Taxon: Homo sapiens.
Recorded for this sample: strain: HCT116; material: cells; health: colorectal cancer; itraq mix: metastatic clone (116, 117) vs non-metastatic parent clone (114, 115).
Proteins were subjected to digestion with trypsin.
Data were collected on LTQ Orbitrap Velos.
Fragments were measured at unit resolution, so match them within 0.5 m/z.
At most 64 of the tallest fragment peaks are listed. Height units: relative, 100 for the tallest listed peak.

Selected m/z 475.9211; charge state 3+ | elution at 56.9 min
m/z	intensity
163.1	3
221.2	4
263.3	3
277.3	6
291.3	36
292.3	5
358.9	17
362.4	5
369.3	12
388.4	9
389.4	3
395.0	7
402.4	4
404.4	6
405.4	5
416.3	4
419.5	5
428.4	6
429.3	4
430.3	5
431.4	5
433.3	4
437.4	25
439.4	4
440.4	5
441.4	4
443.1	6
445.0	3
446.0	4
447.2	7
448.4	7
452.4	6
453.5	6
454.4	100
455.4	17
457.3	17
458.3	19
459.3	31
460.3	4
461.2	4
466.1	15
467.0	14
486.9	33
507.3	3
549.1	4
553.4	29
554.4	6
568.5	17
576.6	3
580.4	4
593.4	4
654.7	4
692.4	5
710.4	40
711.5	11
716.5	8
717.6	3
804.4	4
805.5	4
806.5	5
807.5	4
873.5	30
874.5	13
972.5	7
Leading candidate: (itraq4)-ESYSVYVYK(itraq4)
Confidence: almost certain
Modified residues: an iTRAQ 4-plex tag on the N-terminus and an iTRAQ 4-plex tag on K9 | Elemental formula: C62[13C]6H100N12[15N]2O19 | Monoisotopic mass: 1424.7431 Da | Matched intensity: 57% | Backbone bonds with an ion: 4 of 8 | Neutral mass: 1424.741 Da
Peak identities: y2+ at 454.4, b5+ at 710.4, y1+ at 291.3, b7++ at 486.9, b6+ at 873.5, y3+ at 553.4, b6++ at 437.4, b8++ at 568.5, y2+ M+1 at 455.4, y4++ at 358.9, b6+ M+1 at 874.5, b5+ M+1 at 711.5, y4+ at 716.5, b7+ at 972.5, y3+ M+1 at 554.4, b5-H2O+ at 692.4, y4+ M+1 at 717.6